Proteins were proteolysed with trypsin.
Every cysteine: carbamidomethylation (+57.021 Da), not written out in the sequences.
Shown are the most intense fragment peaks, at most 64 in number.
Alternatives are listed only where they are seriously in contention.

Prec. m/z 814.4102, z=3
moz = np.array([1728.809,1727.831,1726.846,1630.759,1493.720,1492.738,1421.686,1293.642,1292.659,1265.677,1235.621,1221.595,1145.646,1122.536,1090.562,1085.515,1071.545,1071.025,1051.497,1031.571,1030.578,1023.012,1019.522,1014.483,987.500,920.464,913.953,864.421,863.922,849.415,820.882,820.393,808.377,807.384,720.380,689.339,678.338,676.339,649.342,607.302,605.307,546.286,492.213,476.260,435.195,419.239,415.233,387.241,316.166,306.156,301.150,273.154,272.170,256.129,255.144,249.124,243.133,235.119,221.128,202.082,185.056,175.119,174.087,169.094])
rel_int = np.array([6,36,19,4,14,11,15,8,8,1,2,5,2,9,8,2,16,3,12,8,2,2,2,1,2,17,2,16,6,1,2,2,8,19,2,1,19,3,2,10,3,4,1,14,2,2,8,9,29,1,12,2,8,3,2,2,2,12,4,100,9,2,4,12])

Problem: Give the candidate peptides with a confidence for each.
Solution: SNVPAFVPHAEGLAMLEAMGFPR (prob. 0.99)

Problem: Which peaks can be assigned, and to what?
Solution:
175.12 y1
272.17 y2
419.24 y3
476.26 y4
607.30 y5
678.34 y6
807.38 y7
920.46 y8
1051.50 y9
1122.54 y10
1235.62 y11
1292.66 y12
1421.69 y13
1492.74 y14
1726.85 y16
863.92 y16²⁺
1071.03 y20²⁺
202.08 b2
301.15 b3
1085.52 b21²⁺
255.14 y2-NH3
185.06 b2-NH3
174.09 a2
273.15 a3
235.12 internal PH
243.13 internal LE
306.16 internal PHA
316.17 internal PAF
415.23 internal VPAF
435.20 internal PHAE
605.31 internal PHAEGL
649.34 internal PAFVPH

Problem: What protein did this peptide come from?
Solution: Ubiquitin carboxyl-terminal hydrolase (SMACR_09023, A0A8S8ZXH7), residues 580 to 602.

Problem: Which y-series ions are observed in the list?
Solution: y1, y2, y3, y4, y5, y6, y7, y8, y9, y10, y11, y12, y13, y14, y16 and y20.